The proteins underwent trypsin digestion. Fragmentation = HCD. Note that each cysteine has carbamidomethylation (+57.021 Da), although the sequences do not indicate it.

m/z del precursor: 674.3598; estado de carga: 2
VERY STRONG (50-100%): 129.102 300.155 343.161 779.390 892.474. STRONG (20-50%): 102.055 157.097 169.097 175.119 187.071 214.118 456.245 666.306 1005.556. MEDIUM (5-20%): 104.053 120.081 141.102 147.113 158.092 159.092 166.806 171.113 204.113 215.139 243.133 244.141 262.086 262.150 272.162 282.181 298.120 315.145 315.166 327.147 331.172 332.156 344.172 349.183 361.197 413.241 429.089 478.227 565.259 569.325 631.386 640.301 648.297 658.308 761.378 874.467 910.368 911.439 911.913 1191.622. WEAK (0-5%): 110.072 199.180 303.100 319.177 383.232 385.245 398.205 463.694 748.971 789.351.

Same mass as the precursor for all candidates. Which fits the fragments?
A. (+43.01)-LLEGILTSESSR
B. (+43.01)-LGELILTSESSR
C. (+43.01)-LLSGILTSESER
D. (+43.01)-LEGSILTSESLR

B

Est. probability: 0.99
Interpreted peaks: 102.055 is E immonium | 129.102 is a1 | 157.097 is b1 | 158.092 is y1-17 | 175.119 is y1 | 187.071 is internal GE | 214.118 is b2 | 215.139 is internal LT | 243.133 is internal EL | 244.141 is y2-18 | 262.150 is y2 | 300.155 is internal GEL | 315.166 is a3 | 331.172 is y3-18 | 332.156 is y3-17 | 343.161 is b3 | 349.183 is y3 | 413.241 is internal GELI | 456.245 is b4 | 478.227 is y4 | 565.259 is y5 | 569.325 is b5 | 648.297 is y6-18 | 666.306 is y6 | 761.378 is y7-18 | 779.390 is y7 | 874.467 is y8-18 | 892.474 is y8 | 1005.556 is y9 | 1191.622 is y11